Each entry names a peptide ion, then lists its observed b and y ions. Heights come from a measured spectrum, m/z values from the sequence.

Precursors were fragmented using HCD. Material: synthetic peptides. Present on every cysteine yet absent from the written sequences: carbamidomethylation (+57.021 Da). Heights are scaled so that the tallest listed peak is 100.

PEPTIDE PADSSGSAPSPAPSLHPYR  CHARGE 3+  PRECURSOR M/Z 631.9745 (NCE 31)
[169.097,22] b2
[175.119,7] y1
[284.124,19] b3
[286.651,5] y4^2+
[338.182,1] y2
[343.193,2] y5^2+
[371.156,7] b4
[386.709,3] y6^2+
[435.235,100] y3
[458.188,4] b5
[470.754,5] y8^2+
[515.210,2] b6
[519.280,35] y9^2+
[562.796,7] y10^2+
[572.294,18] y4
[611.322,28] y11^2+
[646.841,5] y12^2+
[673.279,25] b8
[685.378,5] y5
[718.868,4] y14^2+
[730.344,2] b16^2+
[762.384,4] y15^2+
[772.410,9] y6
[805.900,4] y16^2+
[857.364,15] b10
[863.413,6] y17^2+
[869.463,77] y7
[898.932,4] y18^2+
[940.500,9] y8
[1025.453,6] b12
[1037.553,26] y9
[1124.585,7] y10
[1221.637,12] y11

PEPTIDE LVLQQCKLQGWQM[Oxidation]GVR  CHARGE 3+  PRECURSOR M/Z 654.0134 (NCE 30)
[175.119,7] y1
[213.160,74] b2
[303.655,1] y5^2+
[326.244,10] b3
[331.209,8] y3
[396.695,2] y6^2+
[454.302,2] b4
[478.244,9] y4
[489.235,2] y8^2+
[606.303,15] y5
[609.824,6] y10^2+
[689.840,22] y11^2+
[753.869,33] y12^2+
[792.382,8] y6
[817.898,25] y13^2+
[849.404,44] y7
[870.487,2] b7
[874.440,100] y14^2+
[923.974,9] y15^2+
[977.462,21] y8
[983.571,2] b8
[1090.546,13] y9
[1218.641,2] y10
[1378.672,2] y11

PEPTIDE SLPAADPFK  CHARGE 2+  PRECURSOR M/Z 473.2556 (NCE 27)
[147.113,3] y1
[201.123,9] b2
[294.181,1] y2
[373.198,100] y7^2+
[391.234,25] y3
[429.740,1] y8^2+
[506.261,1] y4
[577.298,5] y5
[648.335,8] y6
[745.388,38] y7

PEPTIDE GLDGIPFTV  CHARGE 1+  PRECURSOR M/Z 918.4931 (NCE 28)
[118.086,1] y1
[171.113,3] b2
[219.134,8] y2
[286.140,4] b3
[343.161,19] b4
[366.202,4] y3
[456.245,8] b5
[463.255,100] y4
[553.298,1] b6
[576.339,1] y5
[633.361,1] y6
[700.366,2] b7
[748.388,1] y7
[801.414,2] b8

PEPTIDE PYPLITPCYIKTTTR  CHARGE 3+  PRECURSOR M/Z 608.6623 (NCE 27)
[175.119,1] y1
[261.123,22] b2
[471.260,2] b4
[478.262,2] y4
[570.298,15] y9^2+
[606.357,2] y5
[620.821,17] y10^2+
[677.363,25] y11^2+
[719.441,1] y6
[733.905,9] y12^2+
[774.910,1] b13^2+
[782.432,100] y13^2+
[782.445,100] b7
[825.434,2] b14^2+
[863.963,3] y14^2+
[882.504,1] y7
[1042.535,1] y8
[1139.588,13] y9
[1240.635,3] y10
[1353.719,2] y11

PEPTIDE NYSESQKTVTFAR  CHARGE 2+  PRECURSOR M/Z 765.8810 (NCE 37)
[175.119,45] y1
[246.156,9] y2
[278.114,48] b2
[365.146,12] b3
[393.224,14] y3
[494.188,7] b4
[494.272,36] y4
[519.291,8] y9^2+
[593.341,35] y5
[627.328,14] y11^2+
[694.388,100] y6
[708.859,9] y12^2+
[822.483,52] y7
[950.542,33] y8
[1037.574,64] y9
[1166.616,32] y10
[1253.648,71] y11

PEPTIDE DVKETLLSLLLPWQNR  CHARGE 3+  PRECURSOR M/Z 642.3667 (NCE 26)
[175.119,1] y1
[215.103,1] b2
[289.162,1] y2
[350.680,25] y5^2+
[400.232,1] b7^2+
[407.222,5] y6^2+
[417.220,1] y3
[443.748,4] b8^2+
[463.764,1] y7^2+
[500.290,9] b9^2+
[556.832,12] b10^2+
[573.288,1] b5
[603.300,4] y4
[613.374,1] b11^2+
[686.372,2] b6
[700.353,100] y5
[754.940,1] b13^2+
[799.456,3] b7
[813.437,18] y6
[886.488,8] b8
[926.521,7] y7
[999.572,18] b9
[1039.605,1] y8
[1112.656,15] b10
[1126.637,1] y9
[1225.740,4] b11

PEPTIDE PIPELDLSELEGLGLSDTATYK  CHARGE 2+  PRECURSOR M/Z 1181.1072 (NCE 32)
[147.113,13] y1
[211.144,35] b2
[310.176,29] y2
[411.224,37] y3
[437.239,13] b4
[482.261,20] y4
[583.309,56] y5
[665.350,18] b6
[698.336,25] y6
[778.435,7] b7
[785.368,64] y7
[898.452,25] y8
[955.473,95] y9
[994.509,9] b9
[1027.512,11] y19^2+
[1068.557,20] y10
[1076.039,23] y20^2+
[1107.593,7] b10
[1125.579,100] y11
[1236.636,22] b11
[1254.621,62] y12
[1367.705,42] y13
[1496.748,25] y14
[1583.780,56] y15
[1696.864,15] y16
[1811.891,9] y17
[1924.975,7] y18

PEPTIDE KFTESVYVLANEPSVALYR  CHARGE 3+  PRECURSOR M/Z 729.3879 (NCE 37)
[175.119,20] y1
[338.182,7] y2
[403.232,11] y7^2+
[428.216,6] b7^2+
[451.266,8] y3
[522.303,21] y4
[593.293,4] b5
[621.372,13] y5
[692.361,23] b6
[708.404,24] y6
[805.457,100] y7
[855.425,28] b7
[934.499,11] y8
[954.493,30] b8
[1048.542,20] y9
[1067.577,5] b9
[1119.579,10] y10
[1138.614,5] b10
[1232.663,4] y11

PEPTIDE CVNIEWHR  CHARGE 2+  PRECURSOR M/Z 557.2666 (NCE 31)
[175.119,15] y1
[260.106,22] b2
[312.178,11] y2
[370.696,1] y5^2+
[374.149,24] b3
[427.717,4] y6^2+
[470.211,1] b7^2+
[477.251,2] y7^2+
[487.233,3] b4
[498.257,22] y3
[616.276,1] b5
[627.300,40] y4
[740.384,23] y5
[854.427,100] y6
[953.495,7] y7

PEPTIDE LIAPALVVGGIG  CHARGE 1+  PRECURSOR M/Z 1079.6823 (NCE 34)
[189.123,4] y2
[227.175,33] b2
[246.145,2] y3
[298.213,30] b3
[303.166,7] y4
[395.265,53] b4
[402.235,10] y5
[466.302,100] b5
[501.303,5] y6
[579.386,56] b6
[614.387,2] y7
[678.455,39] b7
[777.523,5] b8
[782.477,10] y9
[834.545,2] b9
[853.514,3] y10
[891.566,7] b10
[1004.650,1] b11

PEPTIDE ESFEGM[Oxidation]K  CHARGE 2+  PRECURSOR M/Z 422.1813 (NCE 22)
[147.113,11] y1
[217.082,6] b2
[294.148,6] y2
[314.144,37] y5^2+
[351.170,100] y3
[357.660,5] y6^2+
[480.212,49] y4
[627.281,27] y5
[714.313,7] y6